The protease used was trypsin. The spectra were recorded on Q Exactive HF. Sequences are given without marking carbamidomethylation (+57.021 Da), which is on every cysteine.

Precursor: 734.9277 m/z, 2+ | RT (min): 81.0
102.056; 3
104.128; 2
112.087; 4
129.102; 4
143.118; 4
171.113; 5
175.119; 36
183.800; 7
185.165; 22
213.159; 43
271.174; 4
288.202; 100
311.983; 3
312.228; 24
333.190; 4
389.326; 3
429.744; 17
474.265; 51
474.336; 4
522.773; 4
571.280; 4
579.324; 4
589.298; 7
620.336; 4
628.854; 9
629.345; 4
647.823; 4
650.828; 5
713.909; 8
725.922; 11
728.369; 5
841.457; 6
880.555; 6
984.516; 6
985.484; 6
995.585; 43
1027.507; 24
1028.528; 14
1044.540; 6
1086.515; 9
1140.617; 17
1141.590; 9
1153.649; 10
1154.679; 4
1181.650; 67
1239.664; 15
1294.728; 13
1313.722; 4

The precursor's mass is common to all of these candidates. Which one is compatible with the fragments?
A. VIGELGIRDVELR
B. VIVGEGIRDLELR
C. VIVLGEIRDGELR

Option C. Totals of matched b and y ions: 6 for A, 8 for B and 14 for C.

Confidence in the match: 99%
Interpreted peaks:
102.056	Imm-E
112.087	Imm-R-17
143.118	LG-28 internal
171.113	LG internal
175.119	y1
185.165	a2
213.159	b2
271.174	y2-17
288.202	y2
312.228	b3
429.744	y7(2+)
474.265	y4
522.773	y9(2+)
571.280	y5-18
589.298	y5
620.336	y11-17(2+)
628.854	y11(2+)
725.922	precursor-18(2+)
728.369	y6-17
841.457	y7-17
880.555	b8
995.585	b9
1027.507	y9-17
1044.540	y9
1153.649	a11
1181.650	b11
1239.664	y11-17
1294.728	b12